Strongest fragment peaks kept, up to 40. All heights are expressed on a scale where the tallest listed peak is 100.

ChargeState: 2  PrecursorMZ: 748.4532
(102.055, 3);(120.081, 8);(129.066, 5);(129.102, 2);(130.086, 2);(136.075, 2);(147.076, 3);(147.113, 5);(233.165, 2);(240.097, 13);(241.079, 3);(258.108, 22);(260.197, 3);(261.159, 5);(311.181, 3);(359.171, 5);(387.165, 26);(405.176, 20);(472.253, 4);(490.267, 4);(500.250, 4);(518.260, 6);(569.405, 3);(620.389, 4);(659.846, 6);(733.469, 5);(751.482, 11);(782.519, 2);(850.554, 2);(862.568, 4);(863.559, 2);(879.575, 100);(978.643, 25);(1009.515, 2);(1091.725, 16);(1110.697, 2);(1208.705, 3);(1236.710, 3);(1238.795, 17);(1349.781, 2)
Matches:
1. EQFLVPGRPVILK - almost certain, 99%
PTMs: none
Molecular formula: C71H118N18O17
Theoretical neutral mass: 1494.8922 Da
Error: -0.3 ppm
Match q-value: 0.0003
Marked peaks: {"147.113": "y1", "260.197": "y2", "569.405": "y5", "782.519": "y7", "879.575": "y8", "978.643": "y9", "1091.725": "y10", "1238.795": "y11", "258.108": "b2", "405.176": "b3", "518.260": "b4", "1236.710": "b11", "1349.781": "b12", "129.102": "y1-H2O", "130.086": "y1-NH3", "240.097": "b2-H2O", "241.079": "b2-NH3", "387.165": "b3-H2O", "500.250": "b4-H2O", "102.055": "a1", "490.267": "a4", "1208.705": "a11", "233.165": "FL-CO internal", "261.159": "FL internal", "311.181": "PGR internal", "620.389": "PGRPVI internal", "120.081": "imm F"}

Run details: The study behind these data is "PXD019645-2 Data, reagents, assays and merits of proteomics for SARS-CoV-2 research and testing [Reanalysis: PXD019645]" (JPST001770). The protease here was trypsin. The peptides were measured on Orbitrap Fusion Lumos.